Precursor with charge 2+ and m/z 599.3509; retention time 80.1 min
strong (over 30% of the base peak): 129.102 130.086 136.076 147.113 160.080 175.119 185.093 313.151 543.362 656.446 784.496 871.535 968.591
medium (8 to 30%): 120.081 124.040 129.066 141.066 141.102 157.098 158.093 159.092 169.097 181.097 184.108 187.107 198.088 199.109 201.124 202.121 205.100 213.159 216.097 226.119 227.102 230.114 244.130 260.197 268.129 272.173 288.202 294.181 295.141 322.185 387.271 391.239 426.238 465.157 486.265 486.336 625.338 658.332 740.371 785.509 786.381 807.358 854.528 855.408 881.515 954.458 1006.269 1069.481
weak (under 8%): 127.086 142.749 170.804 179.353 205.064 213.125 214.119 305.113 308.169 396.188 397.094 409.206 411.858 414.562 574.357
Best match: GATPSQIGVVLR
How sure: 99%
PTMs: none
Chemical formula: C52H92N16O16
Monoisotopic mass: 1196.6877 Da
Mass error: -0.4 ppm
Bonds covered: 10 of 11
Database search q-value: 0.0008
Species: Aspergillus fumigatus
Order not fixed by the main ion series: G1-A2
Labelled peaks:
| m/z | ion |
|---|---|
| 175.119 | y1 +R |
| 288.202 | y2 +L |
| 387.271 | y3 +V |
| 486.336 | y4 +V |
| 543.362 | y5 +G |
| 656.446 | y6 +I |
| 784.496 | y7 +Q |
| 871.535 | y8 +S |
| 968.591 | y9 +P |
| 129.066 | b2 +GA |
| 230.114 | b3 +T |
| 158.093 | y1-NH3 |
| 396.188 | b5-H2O |
| 202.121 | a3 |
| 295.141 | int PSQ-H2O |
| 313.151 | int PSQ |
| 426.238 | int PSQI |

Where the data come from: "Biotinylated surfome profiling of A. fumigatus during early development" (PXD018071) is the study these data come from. Sampled organism(s): Aspergillus fumigatus CEA10. The sample: strain: CEA10; extract: SDS buffer extract. The digestion used trypsin. Tandem mass spectra were obtained on Q Exactive HF.